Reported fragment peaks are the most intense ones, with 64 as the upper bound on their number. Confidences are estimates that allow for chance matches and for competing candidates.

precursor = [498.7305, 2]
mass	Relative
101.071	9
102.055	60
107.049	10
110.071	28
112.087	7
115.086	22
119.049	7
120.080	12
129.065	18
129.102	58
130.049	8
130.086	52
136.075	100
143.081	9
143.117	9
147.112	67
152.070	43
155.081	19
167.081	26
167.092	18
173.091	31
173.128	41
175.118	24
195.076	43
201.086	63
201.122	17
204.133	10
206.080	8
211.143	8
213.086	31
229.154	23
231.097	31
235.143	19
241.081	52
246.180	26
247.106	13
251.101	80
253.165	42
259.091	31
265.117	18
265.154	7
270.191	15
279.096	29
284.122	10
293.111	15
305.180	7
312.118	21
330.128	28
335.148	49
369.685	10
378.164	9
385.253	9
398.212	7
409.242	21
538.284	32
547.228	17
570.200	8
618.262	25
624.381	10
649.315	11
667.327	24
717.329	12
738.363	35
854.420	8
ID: EEAEEYVK (0.99)
Chemical formula: C43H65N9O18 | Theoretical neutral mass: 995.4448 Da | Mass error: +1.7 ppm | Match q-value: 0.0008 | Protein's organism: Brugia malayi
Annotation: a(1) at 102.055, y(1)-H2O at 129.102, y(1)-NH3 at 130.086, Y immonium at 136.075, y(1) at 147.112, y(2)-NH3 at 229.154, a(2) at 231.097, b(2)-H2O at 241.081, y(2) at 246.180, b(2) at 259.091, b(3)-H2O at 312.118, b(3) at 330.128, y(6)²⁺ at 369.685, y(3) at 409.242, y(4) at 538.284, b(5)-H2O at 570.200, y(5)-H2O at 649.315, y(5) at 667.327, y(6) at 738.363

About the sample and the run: Species sampled: Brugia malayi. Recorded for this sample: material: microfilariae; time: microfilariae; treatment: PNGase F deglycosylation in 18O water; extract: total tryptic peptides (no enrichment). The protease here was trypsin. Peptides were fragmented with HCD and the spectra were recorded on Q Exactive.